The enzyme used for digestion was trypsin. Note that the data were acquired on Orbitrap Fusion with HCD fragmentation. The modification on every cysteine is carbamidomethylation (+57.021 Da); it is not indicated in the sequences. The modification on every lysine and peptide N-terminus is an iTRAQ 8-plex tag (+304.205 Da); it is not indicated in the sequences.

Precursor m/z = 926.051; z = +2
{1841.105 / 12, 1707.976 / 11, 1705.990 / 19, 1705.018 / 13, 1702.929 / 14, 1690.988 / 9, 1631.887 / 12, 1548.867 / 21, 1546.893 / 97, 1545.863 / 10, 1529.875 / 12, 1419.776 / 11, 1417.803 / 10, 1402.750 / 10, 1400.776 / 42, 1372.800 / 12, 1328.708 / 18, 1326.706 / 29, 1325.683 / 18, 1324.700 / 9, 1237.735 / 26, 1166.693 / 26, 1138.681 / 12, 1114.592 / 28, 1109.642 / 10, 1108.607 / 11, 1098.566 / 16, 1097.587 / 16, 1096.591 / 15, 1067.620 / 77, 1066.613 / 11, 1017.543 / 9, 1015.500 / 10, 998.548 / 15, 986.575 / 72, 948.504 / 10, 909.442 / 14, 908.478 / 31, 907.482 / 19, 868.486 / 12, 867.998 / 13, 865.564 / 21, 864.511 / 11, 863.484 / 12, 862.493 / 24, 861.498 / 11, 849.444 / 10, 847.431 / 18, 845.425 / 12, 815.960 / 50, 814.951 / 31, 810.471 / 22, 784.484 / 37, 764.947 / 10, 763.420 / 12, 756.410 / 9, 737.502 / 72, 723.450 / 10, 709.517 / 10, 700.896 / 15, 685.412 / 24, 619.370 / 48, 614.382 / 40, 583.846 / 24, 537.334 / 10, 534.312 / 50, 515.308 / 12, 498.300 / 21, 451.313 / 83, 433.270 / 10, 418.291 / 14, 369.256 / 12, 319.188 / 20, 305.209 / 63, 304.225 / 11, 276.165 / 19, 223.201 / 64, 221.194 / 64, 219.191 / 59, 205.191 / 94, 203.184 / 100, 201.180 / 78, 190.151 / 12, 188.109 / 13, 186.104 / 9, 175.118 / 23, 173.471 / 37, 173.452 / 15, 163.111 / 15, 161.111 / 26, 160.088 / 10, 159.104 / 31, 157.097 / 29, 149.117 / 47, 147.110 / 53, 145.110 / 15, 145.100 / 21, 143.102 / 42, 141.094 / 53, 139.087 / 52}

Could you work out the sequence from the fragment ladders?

Precursor m/z 926.051, charge 2+, neutral mass 1850.087 Da.

From the C-terminus, the y series, with water plus one proton (19.018) as its origin:
y1 451.313: +432.295 = K(+304.21)
y2 614.382: +163.069 = Y
y3 685.412: +71.030 = A
y4 784.484: +99.072 = V
y(n) 1114.592: +330.108 = residues left unassigned
Last y ion to whole peptide (MH+): 736.50 = K(+304.21) with the terminal +304.21

From a start of one proton (1.007), the b ions read from the N-terminal end:
b1 737.502: +736.495 = K(+304.21) with the terminal +304.21
b2 865.564: +128.062 = Q
b4 1067.620: +202.056 = a gap consistent with D + S
b5 1166.693: +99.073 = V
b6 1237.735: +71.042 = A
From the final b ion to the whole peptide (MH+ minus water): 595.35 = a gap consistent with K(+304.21) + Y

What the steps support is KQ[202.056]VAYK; they leave the rest open.

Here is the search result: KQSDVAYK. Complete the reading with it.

Gap 202.056 -> SD (202.059)
Total: 1850.103 Da calculated, 1850.087 Da from the precursor.

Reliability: almost certain, 99%
Identified fragments:
- 451.313: y1
- 1067.620: b4
- 737.502: b1
- 305.209: intact tag
- 534.312: b4 2+
- 619.370: b6 2+
- 1400.776: b7
- 614.382: y2
- 784.484: y4
- 1114.592: y7
- 1166.693: b5
- 1237.735: b6
- 583.846: b5 2+
- 685.412: y3
- 865.564: b2
- 1097.587: y7-NH3
- 1096.591: y7-H2O
- 700.896: b7 2+
- 1372.800: a7
- 709.517: a1